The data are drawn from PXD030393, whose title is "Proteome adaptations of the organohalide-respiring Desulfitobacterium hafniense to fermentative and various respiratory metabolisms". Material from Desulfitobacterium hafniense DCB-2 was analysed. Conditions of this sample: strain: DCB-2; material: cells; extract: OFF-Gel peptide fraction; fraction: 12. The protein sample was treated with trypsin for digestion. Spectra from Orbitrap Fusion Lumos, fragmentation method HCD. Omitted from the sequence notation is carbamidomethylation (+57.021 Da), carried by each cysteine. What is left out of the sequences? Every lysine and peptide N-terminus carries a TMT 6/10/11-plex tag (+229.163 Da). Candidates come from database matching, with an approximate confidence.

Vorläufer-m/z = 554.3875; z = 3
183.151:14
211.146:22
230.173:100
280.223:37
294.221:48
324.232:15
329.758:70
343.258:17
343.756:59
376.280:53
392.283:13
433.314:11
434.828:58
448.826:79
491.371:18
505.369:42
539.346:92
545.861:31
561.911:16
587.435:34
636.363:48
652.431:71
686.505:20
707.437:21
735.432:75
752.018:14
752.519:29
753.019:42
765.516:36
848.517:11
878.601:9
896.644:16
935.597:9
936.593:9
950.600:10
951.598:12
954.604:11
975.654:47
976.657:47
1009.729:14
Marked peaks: 183.151 is int(PL-CO), 211.146 is int(PL), 230.173 is tag ion, 294.221 is b1²⁺, 324.232 is int(PLI), 343.756 is b2²⁺, 376.280 is y1, 392.283 is b3²⁺, 448.826 is b4²⁺, 505.369 is b5²⁺, 539.346 is y2, 561.911 is b6²⁺, 587.435 is b1, 652.431 is y3, 686.505 is b2, 765.516 is y4, 878.601 is y5, 896.644 is b4, 975.654 is y6, 976.657 is y6+i, 1009.729 is b5
Peptide candidates:
1. KVPLIIYK - 99%
Mods: only the fixed ones
Monoisotopic mass: 1660.1260 Da
Explained intensity: 61%
Backbone bonds with an ion: 7 of 7
Residues whose order the peaks leave open: none